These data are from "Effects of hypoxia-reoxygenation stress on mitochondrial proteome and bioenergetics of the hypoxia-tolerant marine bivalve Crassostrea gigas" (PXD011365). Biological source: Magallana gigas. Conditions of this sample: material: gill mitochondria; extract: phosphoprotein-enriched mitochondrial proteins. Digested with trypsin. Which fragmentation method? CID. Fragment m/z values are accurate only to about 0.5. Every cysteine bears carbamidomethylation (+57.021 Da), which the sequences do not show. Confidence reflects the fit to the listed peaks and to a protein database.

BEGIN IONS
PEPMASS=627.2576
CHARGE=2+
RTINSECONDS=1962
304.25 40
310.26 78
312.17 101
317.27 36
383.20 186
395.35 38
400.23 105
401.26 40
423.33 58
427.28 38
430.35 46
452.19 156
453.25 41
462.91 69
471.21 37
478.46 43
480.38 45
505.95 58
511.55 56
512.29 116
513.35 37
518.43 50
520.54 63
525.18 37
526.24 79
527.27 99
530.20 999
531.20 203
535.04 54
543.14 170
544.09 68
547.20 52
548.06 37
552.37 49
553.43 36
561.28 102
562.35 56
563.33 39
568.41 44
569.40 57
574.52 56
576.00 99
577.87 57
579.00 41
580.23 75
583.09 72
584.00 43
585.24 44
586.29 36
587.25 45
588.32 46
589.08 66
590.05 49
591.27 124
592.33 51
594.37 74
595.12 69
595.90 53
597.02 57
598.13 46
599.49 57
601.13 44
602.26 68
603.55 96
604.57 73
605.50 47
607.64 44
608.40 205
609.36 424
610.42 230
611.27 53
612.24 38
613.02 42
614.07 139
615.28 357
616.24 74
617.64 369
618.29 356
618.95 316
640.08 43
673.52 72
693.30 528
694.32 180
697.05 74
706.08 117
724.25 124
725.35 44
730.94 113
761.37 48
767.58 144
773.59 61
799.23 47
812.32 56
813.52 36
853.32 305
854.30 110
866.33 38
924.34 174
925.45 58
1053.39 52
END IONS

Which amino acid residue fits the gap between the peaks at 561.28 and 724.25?
Peak-to-peak difference 162.97; matches tyrosine (Y), residue mass 163.06.

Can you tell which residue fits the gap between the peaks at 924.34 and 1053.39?
Peak-to-peak difference 129.05; matches glutamate (E), residue mass 129.04.

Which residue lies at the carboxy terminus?
R = arginine.

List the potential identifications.
EAEACYPEER, 99%

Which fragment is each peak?
530.20: y4; 693.30: y5; 853.32: y6; 924.34: y7; 1053.39: y8; 527.27: y8++; 561.28: b5; 724.25: b6; 512.29: y4-H2O; 312.17: b3-H2O; 383.20: b4-H2O; 543.14: b5-H2O; 618.29: precursor-H2O++; 513.35: y4-H2O M+1; 531.20: y4 M+1; 544.09: b5-H2O M+1; 694.32: y5 M+1; 725.35: b6 M+1; 854.30: y6 M+1; 925.45: y7 M+1

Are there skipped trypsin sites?
Missed cleavages: none.

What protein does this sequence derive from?
Uncharacterized protein (A0A8W8M9W7), residues 342 to 351.

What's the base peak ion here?
The peak at m/z 530.20 is y4: the last 4 residues (PEER), charge 1+.